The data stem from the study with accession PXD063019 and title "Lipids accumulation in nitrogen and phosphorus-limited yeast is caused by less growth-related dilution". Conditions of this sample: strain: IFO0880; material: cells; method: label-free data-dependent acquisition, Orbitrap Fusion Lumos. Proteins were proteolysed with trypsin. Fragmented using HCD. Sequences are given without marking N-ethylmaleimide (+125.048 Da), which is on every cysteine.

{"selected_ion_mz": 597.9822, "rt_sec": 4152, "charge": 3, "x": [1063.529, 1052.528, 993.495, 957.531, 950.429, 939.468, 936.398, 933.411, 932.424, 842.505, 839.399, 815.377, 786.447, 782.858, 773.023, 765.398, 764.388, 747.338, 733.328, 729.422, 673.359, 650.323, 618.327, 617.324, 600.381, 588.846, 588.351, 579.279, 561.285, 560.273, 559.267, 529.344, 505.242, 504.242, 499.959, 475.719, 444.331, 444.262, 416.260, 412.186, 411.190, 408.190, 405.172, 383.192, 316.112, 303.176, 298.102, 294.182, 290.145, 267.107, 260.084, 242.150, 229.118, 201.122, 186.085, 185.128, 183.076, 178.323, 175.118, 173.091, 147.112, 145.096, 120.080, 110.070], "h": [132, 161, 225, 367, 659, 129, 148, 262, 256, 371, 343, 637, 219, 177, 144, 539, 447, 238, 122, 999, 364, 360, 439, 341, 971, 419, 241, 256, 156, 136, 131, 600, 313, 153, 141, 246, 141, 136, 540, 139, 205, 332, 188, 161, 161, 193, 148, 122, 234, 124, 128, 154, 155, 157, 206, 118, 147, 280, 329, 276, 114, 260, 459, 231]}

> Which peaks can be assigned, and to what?
- 175.118: y1 +R
- 303.176: y2 +Q
- 416.260: y3 +L
- 529.344: y4 +L
- 600.381: y5 +A
- 729.422: y6 +E
- 842.505: y7 +L
- 957.531: y8 +D
- 290.145: b5^2
- 650.323: b6 +A
- 950.429: b9 +NAD
- 475.719: b9^2
- 747.338: b7-NH3
- 932.424: b9-H2O
- 933.411: b9-NH3
- 185.128: int(LA)
- 186.085: int(AN)
- 201.122: int(DL-CO)
- 229.118: int(DL)
- 242.150: int(LQ)
- 110.070: immonium H

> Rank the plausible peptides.
QHAELANADLEALLQR, almost certain, 99%

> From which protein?
Cell wall surface anchored protein (AAT19DRAFT_10562, A0A2S9ZZ42, Rhodotorula toruloides), residues 1129 to 1144 (shared; other genes: 1).

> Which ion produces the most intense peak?
At m/z 729.422 the ion is y6, which denotes the last 6 residues (EALLQR), charge 1+.